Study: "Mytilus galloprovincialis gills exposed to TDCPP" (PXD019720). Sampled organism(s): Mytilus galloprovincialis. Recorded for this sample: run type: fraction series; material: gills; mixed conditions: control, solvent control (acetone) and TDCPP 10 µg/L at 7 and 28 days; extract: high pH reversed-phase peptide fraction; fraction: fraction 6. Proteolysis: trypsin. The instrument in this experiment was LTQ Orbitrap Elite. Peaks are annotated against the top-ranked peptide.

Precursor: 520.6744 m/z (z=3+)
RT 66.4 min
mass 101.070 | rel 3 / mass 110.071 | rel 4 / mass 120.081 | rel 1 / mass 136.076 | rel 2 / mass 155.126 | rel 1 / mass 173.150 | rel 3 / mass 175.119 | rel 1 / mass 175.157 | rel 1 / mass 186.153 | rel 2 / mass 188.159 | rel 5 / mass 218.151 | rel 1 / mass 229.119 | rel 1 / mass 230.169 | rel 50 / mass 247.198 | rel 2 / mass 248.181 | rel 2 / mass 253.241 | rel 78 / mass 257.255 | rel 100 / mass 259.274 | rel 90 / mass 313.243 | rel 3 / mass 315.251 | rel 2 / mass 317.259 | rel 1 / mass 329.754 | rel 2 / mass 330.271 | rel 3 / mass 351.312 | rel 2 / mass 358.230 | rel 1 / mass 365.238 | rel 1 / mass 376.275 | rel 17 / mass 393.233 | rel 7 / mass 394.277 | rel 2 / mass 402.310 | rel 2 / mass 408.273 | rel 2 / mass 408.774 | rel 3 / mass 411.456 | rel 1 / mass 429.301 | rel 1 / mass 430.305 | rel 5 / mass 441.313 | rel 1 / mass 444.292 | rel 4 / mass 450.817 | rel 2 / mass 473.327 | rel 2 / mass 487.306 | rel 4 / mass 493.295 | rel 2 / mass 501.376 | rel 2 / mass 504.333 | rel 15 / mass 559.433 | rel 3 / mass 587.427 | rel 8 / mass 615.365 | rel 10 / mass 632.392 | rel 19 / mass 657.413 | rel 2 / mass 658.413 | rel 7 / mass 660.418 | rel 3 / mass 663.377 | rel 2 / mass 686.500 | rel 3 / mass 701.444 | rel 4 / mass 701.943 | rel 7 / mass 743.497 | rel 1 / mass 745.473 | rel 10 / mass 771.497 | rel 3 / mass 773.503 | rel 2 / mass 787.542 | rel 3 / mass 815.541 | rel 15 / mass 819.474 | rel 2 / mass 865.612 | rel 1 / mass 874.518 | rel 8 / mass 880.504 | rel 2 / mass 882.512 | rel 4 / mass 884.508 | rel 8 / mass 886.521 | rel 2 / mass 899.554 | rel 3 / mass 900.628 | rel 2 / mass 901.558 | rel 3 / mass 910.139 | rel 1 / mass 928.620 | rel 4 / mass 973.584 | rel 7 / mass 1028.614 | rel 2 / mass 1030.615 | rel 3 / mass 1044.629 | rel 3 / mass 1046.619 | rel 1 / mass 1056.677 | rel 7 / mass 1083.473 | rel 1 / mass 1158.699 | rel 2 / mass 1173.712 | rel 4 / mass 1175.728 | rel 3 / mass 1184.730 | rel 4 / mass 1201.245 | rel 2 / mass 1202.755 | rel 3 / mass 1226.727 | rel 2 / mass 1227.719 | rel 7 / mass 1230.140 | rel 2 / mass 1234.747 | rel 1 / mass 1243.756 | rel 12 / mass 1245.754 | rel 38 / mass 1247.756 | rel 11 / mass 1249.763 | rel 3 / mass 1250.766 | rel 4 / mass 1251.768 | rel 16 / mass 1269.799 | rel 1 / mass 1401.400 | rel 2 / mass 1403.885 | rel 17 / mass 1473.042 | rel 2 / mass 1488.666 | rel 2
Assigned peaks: {"376.275": "y1 +K(+229.16)", "504.333": "y2 +Q", "632.392": "y3 +Q", "745.473": "y4 +I", "874.518": "y5 +E", "973.584": "y6 +V", "587.427": "b1 +(+229.16)-K(+229.16)", "686.500": "b2 +V", "815.541": "b3 +E", "408.273": "b3^2", "928.620": "b4 +I", "1056.677": "b5 +Q", "1184.730": "b6 +Q", "615.365": "y3-NH3", "559.433": "a1", "787.542": "a3", "900.628": "a4", "101.070": "immonium Q", "230.169": "tag ion"}
Peptide: (+229.16)-K(+229.16)VEIQQK(+229.16)
Confidence: almost certain, 99%
Error: -0.1 ppm
Protein: Hsp90 chaperone protein kinase-targeting subunit (MGAL_10B003765, A0A8B6E8R1)
Protein positions: 63-69
Taxon: Mytilus galloprovincialis
Residues the ladder does not order: none